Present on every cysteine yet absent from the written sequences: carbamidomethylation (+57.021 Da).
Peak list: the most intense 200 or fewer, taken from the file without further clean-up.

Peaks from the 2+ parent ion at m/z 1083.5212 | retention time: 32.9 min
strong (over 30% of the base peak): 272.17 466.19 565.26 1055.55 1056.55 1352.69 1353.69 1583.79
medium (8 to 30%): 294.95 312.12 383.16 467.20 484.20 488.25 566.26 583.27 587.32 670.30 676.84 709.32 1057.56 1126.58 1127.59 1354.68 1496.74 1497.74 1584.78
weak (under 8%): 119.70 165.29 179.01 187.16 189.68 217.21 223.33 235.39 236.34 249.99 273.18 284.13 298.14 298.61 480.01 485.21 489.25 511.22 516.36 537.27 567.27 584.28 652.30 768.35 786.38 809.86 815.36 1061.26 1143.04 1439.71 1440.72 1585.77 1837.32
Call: (pyro)-QAEATVSGSPEAPGTNVVSEPR (prob. 99%)
Modifications: cyclisation to pyroglutamate on the N-terminus | Calculated mass: 2165.0237 Da | Cleavages seen: 12 of 21
Peak assignments: 466.19 (b5-H2O) | 1352.69 (y13) | 1055.55 (y10) | 565.26 (b6-H2O) | 1353.69 (y13 13C) | 1056.55 (y10 13C) | 272.17 (y2) | 1583.79 (y16) | 484.20 (b5) | 1584.78 (y16 13C) | 1354.68 (y13 13C2) | 566.26 (b6-H2O 13C) | 1126.58 (y11) | 467.20 (b5-H2O 13C) | 1496.74 (y15) | 488.25 (y4) | 583.27 (b6) | 670.30 (b7) | 1057.56 (y10 13C2) | 312.12 (b3) | 383.16 (b4) | 1127.59 (y11 13C) | 709.32 (b8-H2O) | 1497.74 (y15 13C) | 587.32 (y5) | 676.84 (y13²⁺) | 1440.72 (y14 13C) | 1439.71 (y14) | 567.27 (b6-H2O 13C2) | 584.28 (b6 13C) | 485.21 (b5 13C) | 273.18 (y2 13C) | 489.25 (y4 13C) | 652.30 (b7-H2O) | 298.14 (int(PEA)) | 284.13 (a3)

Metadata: Species sampled: Homo sapiens. Fragmentation by HCD.